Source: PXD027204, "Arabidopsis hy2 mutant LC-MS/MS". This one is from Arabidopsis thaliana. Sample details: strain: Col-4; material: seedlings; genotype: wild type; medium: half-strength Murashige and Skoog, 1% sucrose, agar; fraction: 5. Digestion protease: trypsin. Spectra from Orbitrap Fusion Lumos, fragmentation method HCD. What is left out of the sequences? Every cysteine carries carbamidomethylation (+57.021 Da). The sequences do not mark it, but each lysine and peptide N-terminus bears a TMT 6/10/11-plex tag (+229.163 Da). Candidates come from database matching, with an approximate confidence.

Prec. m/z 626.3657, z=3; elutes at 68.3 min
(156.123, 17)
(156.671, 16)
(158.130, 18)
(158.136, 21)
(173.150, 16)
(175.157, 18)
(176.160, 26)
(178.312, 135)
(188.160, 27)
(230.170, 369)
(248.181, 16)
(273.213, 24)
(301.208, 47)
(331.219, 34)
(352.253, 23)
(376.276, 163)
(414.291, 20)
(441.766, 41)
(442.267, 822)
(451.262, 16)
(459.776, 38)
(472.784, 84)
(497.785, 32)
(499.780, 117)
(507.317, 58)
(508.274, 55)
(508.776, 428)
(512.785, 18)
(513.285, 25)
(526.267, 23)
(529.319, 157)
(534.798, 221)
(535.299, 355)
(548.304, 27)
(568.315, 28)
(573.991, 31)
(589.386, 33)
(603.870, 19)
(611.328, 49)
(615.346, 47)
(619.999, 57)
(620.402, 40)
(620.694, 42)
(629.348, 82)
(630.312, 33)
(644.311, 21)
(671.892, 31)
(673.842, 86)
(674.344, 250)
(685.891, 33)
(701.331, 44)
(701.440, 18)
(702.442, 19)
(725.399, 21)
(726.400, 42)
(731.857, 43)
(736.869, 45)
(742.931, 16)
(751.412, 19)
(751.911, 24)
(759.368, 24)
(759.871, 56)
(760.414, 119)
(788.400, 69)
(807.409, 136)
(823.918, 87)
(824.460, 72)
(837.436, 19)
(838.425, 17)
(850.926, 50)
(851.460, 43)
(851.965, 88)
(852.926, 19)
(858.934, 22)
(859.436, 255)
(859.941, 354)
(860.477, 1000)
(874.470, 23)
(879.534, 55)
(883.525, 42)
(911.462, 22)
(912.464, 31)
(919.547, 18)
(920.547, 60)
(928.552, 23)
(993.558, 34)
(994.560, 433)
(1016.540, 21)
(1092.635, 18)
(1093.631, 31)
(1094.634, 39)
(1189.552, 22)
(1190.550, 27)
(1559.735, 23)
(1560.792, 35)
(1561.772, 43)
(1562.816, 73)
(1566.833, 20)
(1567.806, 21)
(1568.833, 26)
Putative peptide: unidentified